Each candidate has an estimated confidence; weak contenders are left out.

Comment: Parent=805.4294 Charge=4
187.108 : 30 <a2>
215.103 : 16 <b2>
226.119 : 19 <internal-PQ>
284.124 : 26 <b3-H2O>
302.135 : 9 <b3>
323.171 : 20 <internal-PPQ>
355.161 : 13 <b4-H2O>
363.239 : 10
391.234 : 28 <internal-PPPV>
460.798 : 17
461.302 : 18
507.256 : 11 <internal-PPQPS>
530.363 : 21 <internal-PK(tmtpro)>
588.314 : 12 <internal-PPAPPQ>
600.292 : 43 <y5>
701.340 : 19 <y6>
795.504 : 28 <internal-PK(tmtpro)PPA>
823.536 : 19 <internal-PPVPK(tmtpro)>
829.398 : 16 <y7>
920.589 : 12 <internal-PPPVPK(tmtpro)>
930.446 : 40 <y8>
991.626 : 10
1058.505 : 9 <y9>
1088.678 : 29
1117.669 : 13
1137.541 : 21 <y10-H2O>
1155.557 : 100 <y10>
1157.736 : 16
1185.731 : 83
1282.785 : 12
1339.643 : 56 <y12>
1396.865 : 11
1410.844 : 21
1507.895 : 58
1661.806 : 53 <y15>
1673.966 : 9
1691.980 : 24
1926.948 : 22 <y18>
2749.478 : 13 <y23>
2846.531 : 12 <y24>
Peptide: DVSAPPPVPK(tmtpro)PPAPPQPSPQTQTPC(cam)PAR (90%)
Modifications: a TMTpro tag on K10 and carbamidomethylation on C25 | Theoretical neutral mass: 3217.6879 Da | Error: +0.2 ppm | Matched intensity: 67% | Bonds covered: 13 of 27 | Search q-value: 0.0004 | Measured neutral mass: 3217.688 Da

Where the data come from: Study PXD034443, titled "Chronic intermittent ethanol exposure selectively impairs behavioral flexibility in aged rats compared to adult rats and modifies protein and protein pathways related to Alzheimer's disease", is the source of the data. Material from Rattus norvegicus was analysed. Sample details: material: hippocampus; time: young adult (8 weeks old at start); tmt mix: ethanol gavage and water gavage rats; fraction: 20. enzyme=trypsin. The mass spectrometer used for acquisition was Q Exactive HF.